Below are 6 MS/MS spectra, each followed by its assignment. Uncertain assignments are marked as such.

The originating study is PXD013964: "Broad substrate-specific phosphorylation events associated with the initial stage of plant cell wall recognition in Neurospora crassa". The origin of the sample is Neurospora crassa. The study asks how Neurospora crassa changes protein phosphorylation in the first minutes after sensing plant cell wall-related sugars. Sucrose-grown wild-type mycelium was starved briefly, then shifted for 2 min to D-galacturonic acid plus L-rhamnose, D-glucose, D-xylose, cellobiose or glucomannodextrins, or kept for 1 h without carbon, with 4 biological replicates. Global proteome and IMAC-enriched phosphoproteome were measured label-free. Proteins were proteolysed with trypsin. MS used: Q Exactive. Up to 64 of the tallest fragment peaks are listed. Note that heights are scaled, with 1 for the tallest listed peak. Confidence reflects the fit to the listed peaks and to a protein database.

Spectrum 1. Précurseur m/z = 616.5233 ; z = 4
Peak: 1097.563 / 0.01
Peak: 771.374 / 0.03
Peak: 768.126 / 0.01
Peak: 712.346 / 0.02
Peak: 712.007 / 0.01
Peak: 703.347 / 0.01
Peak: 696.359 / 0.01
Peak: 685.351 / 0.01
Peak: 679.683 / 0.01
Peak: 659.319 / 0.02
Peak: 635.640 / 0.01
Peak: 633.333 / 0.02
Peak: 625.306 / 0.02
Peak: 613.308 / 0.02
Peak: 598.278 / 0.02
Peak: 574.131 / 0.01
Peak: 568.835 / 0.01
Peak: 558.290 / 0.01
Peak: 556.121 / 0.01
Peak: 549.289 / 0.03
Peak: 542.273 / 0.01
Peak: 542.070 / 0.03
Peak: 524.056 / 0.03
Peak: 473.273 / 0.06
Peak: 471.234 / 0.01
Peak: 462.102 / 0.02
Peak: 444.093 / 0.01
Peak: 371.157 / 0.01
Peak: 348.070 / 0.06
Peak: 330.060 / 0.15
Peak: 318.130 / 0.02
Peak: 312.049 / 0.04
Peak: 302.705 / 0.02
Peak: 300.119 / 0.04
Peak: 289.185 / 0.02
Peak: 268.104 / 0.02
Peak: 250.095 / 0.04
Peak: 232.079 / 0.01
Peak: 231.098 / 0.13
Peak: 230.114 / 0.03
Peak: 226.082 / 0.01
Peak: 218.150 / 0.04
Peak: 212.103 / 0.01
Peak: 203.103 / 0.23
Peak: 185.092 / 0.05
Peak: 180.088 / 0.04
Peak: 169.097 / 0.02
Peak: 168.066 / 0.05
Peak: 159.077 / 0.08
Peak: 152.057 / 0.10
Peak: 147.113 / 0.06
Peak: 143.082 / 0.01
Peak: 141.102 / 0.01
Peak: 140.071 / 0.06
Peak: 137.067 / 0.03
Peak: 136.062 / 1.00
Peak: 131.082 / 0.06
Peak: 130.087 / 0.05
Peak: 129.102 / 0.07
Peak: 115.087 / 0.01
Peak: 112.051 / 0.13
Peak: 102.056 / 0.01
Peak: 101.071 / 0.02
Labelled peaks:
imm E: 102.056
y1-H2O: 129.102
y1-NH3: 130.087
y1: 147.113
a2: 203.103
int(SAA-H2O): 212.103
y2: 218.150
int(SAA): 230.114
b2: 231.098
y3: 289.185
b3-H2O: 300.119
b3: 318.130
b4-H2O: 371.157
y5: 473.273
y12-H3PO4(2+): 549.289
y12(2+): 598.278
y14-H3PO4(2+): 633.333
y12-H3PO4: 1097.563
Proposed sequence: TESAAASGRTS[Phospho]PAPSSGRAS[Phospho]PSAAK picked at isotope +1, probability 0.45 / TESAAAS[Phospho]GRTSPAPSSGRAS[Phospho]PSAAK picked at isotope +1, probability 0.10 / TESAAASGRTS[Phospho]PAPSS[Phospho]GRASPSAAK picked at isotope +1, probability 0.10 / TESAAASGRTS[Phospho]PAPS[Phospho]SGRASPSAAK picked at isotope +1, probability 0.05
Same sequence; the site is what is uncertain.

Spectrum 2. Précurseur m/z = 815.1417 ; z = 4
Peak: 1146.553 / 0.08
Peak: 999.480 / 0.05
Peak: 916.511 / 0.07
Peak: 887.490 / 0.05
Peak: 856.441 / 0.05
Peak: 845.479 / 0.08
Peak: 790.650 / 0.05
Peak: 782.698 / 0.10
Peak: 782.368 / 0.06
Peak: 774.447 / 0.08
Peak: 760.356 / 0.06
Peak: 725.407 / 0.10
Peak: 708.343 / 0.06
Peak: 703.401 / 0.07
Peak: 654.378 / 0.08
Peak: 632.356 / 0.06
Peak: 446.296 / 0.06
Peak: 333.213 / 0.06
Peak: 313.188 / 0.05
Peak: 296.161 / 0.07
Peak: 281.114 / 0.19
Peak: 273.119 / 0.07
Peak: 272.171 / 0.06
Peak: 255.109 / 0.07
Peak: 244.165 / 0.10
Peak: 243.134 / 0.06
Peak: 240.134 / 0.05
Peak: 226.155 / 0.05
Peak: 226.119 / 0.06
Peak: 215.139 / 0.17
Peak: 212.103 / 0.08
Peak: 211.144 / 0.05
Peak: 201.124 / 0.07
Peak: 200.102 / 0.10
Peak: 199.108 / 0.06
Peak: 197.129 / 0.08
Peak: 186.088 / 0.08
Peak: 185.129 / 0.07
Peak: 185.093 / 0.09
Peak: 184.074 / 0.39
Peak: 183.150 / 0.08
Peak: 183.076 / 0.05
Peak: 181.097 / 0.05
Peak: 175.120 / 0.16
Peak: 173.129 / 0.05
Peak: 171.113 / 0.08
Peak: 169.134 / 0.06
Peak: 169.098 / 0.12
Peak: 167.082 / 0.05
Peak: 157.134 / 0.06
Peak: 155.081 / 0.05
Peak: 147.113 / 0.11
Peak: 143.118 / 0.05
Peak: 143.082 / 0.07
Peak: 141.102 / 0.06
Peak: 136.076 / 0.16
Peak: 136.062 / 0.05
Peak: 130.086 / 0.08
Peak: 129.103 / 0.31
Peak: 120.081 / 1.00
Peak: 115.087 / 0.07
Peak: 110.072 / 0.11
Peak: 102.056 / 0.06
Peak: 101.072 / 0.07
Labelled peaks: none
Proposed sequence: no reliable match

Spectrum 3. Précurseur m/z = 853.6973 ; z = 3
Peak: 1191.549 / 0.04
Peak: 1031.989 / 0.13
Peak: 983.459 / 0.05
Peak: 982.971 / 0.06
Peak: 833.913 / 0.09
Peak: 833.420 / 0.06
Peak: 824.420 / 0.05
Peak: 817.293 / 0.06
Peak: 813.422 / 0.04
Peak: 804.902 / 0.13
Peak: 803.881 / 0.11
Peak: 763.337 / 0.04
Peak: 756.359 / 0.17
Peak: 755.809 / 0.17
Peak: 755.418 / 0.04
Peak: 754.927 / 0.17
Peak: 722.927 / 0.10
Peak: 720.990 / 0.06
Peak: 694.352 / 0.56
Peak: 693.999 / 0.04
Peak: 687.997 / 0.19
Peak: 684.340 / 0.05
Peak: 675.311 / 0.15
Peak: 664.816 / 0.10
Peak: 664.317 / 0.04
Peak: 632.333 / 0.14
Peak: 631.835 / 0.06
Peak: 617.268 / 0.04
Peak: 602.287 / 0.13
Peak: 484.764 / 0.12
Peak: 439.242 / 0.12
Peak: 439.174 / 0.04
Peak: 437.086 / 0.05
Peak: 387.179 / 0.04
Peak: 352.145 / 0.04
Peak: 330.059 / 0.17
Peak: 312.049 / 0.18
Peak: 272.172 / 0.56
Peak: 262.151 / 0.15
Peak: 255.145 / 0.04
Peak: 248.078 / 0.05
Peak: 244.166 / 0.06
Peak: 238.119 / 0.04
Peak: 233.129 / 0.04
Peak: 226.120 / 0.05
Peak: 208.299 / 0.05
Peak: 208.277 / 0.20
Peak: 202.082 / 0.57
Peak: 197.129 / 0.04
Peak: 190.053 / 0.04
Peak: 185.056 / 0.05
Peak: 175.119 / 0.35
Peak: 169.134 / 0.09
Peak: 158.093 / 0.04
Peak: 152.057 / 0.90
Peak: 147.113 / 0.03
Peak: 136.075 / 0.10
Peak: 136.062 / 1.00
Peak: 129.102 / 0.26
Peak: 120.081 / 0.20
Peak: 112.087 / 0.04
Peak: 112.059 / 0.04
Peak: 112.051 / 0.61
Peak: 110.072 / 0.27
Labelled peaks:
imm R-NH3: 112.087
y1-NH3: 158.093
y1: 175.119
b2-NH3: 185.056
b2: 202.082
y2: 262.151
y8(2+): 484.764
y5: 602.287
y11-H3PO4(2+): 631.835
y11-H3PO4(2+) 13C: 632.333
y12-NH3(2+): 755.809
b8: 756.359
Proposed sequence: SNVPPSSSGSMS[Phospho]PQS[Phospho]PIRPNESR picked at isotope +1, probability 0.20 / SNVPPS[Phospho]SSGSMSPQS[Phospho]PIRPNESR picked at isotope +1, probability 0.05 / SNVPPSSS[Phospho]GSMSPQS[Phospho]PIRPNESR picked at isotope +1, probability 0.05 / SNVPPSSSGS[Phospho]MSPQS[Phospho]PIRPNESR picked at isotope +1, probability 0.05
Same sequence; the site is what is uncertain.

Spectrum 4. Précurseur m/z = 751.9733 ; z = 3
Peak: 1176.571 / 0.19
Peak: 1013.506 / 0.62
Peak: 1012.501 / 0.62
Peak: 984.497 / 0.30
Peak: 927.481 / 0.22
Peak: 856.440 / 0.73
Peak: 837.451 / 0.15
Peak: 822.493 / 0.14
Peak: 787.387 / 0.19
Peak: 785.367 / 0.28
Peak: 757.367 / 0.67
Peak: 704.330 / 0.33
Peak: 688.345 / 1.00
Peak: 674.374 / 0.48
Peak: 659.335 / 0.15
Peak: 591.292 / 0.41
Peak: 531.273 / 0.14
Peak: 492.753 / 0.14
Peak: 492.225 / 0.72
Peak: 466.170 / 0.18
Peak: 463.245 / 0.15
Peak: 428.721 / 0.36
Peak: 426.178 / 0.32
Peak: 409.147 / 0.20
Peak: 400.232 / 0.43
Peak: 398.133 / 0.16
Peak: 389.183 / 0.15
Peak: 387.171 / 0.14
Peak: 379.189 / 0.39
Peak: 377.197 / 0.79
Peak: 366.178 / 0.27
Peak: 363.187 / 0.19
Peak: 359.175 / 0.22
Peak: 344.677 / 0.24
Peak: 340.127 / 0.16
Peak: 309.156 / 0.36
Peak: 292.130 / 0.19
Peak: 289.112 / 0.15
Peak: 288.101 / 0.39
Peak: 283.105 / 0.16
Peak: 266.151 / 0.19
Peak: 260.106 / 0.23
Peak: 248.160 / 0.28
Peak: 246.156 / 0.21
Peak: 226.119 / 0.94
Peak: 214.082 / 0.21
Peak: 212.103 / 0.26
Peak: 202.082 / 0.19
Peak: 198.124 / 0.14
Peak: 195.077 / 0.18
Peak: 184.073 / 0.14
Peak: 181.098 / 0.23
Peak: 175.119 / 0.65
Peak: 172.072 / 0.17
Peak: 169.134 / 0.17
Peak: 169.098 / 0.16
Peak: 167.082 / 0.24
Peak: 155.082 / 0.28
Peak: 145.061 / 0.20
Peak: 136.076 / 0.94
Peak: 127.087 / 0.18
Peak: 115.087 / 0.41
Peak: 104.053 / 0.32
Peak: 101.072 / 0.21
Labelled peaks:
imm Q: 101.072
imm M: 104.053
imm Y: 136.076
b2: 145.061
int(GGG): 172.072
y1: 175.119
int(SN-H2O): 184.073
int(SN): 202.082
b3-H2O: 214.082
y2: 246.156
int(SSN): 289.112
int(YQ): 292.130
y6(2+): 344.677
y3: 377.197
y7-H3PO4(2+): 379.189
y8-H3PO4(2+): 428.721
y4: 492.225
y10-H3PO4(2+): 492.753
y5: 591.292
y6: 688.345
y7-H3PO4: 757.367
y8-H3PO4: 856.440
y9-H3PO4: 927.481
y10-H3PO4: 984.497
Proposed sequence: GSSSNMYQGGGGSGAVS[Phospho]PVDMAR picked at isotope +2, probability 0.90
Matched intensity: 47%; Protein: SH3 domain-containing protein (NCU10905, A7UWG5); Order not shown by the fragments: G1-S2, S3-S17

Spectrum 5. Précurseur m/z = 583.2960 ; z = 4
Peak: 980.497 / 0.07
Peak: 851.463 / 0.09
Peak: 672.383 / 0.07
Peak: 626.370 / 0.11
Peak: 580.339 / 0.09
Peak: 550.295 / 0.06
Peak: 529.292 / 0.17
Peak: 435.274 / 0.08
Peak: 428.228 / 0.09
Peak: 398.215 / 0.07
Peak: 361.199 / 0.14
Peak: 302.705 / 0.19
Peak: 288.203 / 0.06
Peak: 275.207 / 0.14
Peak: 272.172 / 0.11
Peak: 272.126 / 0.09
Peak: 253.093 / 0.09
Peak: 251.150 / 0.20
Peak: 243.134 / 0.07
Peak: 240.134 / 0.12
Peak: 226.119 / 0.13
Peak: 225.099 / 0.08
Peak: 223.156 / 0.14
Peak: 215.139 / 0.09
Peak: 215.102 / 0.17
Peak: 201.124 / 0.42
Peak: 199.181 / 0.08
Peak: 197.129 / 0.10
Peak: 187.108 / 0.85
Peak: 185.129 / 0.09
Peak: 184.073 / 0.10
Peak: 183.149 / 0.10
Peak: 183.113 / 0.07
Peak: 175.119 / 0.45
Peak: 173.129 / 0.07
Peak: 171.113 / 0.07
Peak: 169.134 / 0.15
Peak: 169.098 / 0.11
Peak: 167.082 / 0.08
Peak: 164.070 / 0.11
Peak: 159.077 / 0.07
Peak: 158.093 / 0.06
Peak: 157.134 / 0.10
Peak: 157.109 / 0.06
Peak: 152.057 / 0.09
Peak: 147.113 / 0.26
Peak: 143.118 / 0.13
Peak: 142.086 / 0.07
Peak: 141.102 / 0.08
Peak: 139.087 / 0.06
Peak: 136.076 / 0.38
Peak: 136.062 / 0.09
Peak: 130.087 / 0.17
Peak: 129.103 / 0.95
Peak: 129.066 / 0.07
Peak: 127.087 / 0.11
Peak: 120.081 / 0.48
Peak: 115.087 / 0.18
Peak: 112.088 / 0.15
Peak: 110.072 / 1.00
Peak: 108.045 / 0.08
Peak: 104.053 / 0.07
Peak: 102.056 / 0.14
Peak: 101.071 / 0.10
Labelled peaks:
imm Q: 101.071
imm E: 102.056
imm R-NH3: 112.088
imm F: 120.081
y1-H2O: 129.103
y1-NH3: 130.087
imm Y: 136.076
y1: 147.113
a2: 187.108
b2: 215.102
int(PAA): 240.134
b3: 272.126
y2: 275.207
int(GFR): 361.199
y7: 851.463
y8: 980.497
Proposed sequence: DVGLGFRT[Phospho]PAAAIEGQYIDKK picked at isotope +1, probability 0.80

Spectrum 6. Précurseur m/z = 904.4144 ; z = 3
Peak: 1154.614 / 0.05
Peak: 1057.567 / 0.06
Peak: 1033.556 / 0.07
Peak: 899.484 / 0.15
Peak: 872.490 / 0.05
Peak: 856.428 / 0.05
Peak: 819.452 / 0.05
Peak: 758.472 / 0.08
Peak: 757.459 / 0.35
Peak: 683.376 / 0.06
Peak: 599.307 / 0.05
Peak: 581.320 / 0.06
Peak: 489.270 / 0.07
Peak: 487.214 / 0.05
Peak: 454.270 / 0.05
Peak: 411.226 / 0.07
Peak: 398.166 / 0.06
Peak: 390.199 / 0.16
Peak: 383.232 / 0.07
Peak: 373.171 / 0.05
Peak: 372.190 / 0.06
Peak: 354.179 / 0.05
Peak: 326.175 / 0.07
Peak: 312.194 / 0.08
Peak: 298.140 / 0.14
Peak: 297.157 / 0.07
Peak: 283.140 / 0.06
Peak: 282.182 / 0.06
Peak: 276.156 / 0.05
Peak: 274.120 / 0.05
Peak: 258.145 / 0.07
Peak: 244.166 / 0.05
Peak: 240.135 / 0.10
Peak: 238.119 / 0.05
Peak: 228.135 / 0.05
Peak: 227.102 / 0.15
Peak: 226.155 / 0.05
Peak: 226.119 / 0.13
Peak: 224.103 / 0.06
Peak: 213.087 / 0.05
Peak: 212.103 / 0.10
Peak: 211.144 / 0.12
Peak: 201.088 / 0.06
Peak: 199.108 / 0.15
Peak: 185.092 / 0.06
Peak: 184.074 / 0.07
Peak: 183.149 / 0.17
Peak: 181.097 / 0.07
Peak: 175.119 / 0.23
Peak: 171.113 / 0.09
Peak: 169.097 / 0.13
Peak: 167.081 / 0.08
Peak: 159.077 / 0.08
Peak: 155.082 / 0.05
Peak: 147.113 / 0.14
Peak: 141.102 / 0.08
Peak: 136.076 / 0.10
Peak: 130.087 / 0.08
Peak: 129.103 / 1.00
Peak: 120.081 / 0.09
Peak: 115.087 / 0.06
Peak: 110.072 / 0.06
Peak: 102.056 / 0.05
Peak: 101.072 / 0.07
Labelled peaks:
imm E: 102.056
y1-H2O: 129.103
y1-NH3: 130.087
y1: 147.113
a2: 159.077
y2-H2O: 258.145
y2: 276.156
b3-H2O: 297.157
b3-NH3: 298.140
b4-H2O: 354.179
b4: 372.190
y3-NH3: 373.171
y3: 390.199
b5: 487.214
y4: 489.270
y8: 899.484
Proposed sequence: GEKGDSSAGSRPDSAT[Phospho]EVPAELVNEK picked at isotope +1, probability 0.35 / GEKGDSSAGSRPDS[Phospho]ATEVPAELVNEK picked at isotope +1, probability 0.15 / GEKGDS[Phospho]SAGSRPDSATEVPAELVNEK picked at isotope +1, probability 0.15 / GEKGDSS[Phospho]AGSRPDSATEVPAELVNEK picked at isotope +1, probability 0.15
Same sequence; the site is what is uncertain.